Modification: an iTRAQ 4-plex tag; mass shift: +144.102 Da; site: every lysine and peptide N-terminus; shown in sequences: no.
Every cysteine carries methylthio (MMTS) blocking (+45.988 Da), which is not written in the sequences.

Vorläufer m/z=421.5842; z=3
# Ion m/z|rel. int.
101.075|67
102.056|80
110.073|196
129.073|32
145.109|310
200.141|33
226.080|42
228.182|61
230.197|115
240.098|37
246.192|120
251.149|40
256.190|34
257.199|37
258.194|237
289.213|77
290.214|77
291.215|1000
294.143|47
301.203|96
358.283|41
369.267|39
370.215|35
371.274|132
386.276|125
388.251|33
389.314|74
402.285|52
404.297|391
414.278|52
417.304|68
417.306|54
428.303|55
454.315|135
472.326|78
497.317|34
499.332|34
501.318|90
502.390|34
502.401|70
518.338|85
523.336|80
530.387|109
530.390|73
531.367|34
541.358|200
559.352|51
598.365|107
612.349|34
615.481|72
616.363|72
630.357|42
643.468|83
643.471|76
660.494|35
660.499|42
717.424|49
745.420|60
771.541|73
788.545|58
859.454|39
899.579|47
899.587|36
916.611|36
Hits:
  LLTSGENIK, confident
PTMs: only the fixed ones | Error: -14.0 ppm | Share of listed intensity explained: 50% | Bond coverage: 8 of 8 | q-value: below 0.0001 | Protein match: NAD(P)-dependent oxidoreductase (DN052_07925, A0A2W1KPB3) | Measured neutral mass: 1261.731 Da | Order not shown by the fragments: none
Ions assigned: 145.109 (cleaved tag), 230.197 (a1), 258.194 (b1), 291.215 (y1), 371.274 (b2), 404.297 (y2), 454.315 (b3-H2O), 472.326 (b3), 501.318 (y3-NH3), 518.338 (y3), 559.352 (b4), 598.365 (b5-H2O), 616.363 (b5), 630.357 (y4-NH3), 717.424 (a6), 745.420 (b6), 859.454 (b7)

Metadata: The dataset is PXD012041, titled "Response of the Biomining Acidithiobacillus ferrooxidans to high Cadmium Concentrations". Organism: Acidithiobacillus ferrooxidans ATCC 53993. Experimental condition: strain: ATCC 53993; material: cells; itraq mix: control (114), adapted to 100 mM CdSO4 (115), 60 min shock in 75 mM CdSO4 (116). Proteolysis: trypsin. Data acquired on TripleTOF 5600.